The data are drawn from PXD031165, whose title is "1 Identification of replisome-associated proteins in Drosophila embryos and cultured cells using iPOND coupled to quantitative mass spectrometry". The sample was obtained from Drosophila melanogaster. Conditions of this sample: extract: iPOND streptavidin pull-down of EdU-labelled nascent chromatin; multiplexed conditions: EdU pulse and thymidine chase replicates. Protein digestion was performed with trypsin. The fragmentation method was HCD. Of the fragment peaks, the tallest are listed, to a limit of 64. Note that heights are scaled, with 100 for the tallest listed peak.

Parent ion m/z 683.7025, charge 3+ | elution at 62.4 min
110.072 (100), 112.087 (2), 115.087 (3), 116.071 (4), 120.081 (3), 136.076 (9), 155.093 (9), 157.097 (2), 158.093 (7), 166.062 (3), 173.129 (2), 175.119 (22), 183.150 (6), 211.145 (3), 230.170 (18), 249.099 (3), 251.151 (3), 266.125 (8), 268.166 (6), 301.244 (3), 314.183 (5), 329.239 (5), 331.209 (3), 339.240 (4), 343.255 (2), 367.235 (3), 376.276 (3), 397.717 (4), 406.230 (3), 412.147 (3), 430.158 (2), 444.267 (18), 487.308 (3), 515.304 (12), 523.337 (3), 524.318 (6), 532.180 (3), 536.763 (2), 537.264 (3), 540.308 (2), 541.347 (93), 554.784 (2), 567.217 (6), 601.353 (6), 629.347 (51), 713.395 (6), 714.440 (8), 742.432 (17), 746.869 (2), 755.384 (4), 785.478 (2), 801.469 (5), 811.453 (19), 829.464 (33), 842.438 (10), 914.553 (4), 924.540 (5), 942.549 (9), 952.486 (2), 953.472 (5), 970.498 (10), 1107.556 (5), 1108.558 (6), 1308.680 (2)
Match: (tmt)-VDANISIHQEGDPLGVR [99%]
Chemical formula: C85[13C]4H146N25[15N]O29
Calculated monoisotopic mass: 2048.0854 Da
Mass error: +0.2 ppm
Intensity explained: 86%
Protein match: Glutamyl-tRNA(Gln) amidotransferase subunit B, mitochondrial (GatB, Q9VCD0)
Position in protein: 218-234
Interpreted peaks: imm(H) 110.072, imm(R-NH3) 112.087, internal GV 157.097, y1-NH3+ 158.093, y1+ 175.119, internal PL-CO 183.150, internal PL 211.145, intact tag 230.170, internal IH 251.151, internal HQ 266.125, internal PLG 268.166, a1+ 301.244, y3-NH3+ 314.183, b1+ 329.239, y3+ 331.209, internal PLGV 367.235, internal QEGD 430.158, b2+ 444.267, a3+ 487.308, b3+ 515.304, y5-NH3+ 524.318, b8++ 540.308, y5+ 541.347, a4+ 601.353, b4+ 629.347, y7+ 713.395, a5+ 714.440, b5+ 742.432, a6+ 801.469, b6-H2O+ 811.453, b6+ 829.464, y8+ 842.438, a7+ 914.553, b7-H2O+ 924.540, b7+ 942.549, y9-H2O+ 952.486, y9-NH3+ 953.472, y9+ 970.498, y10+ 1107.556, y10+ M+1 1108.558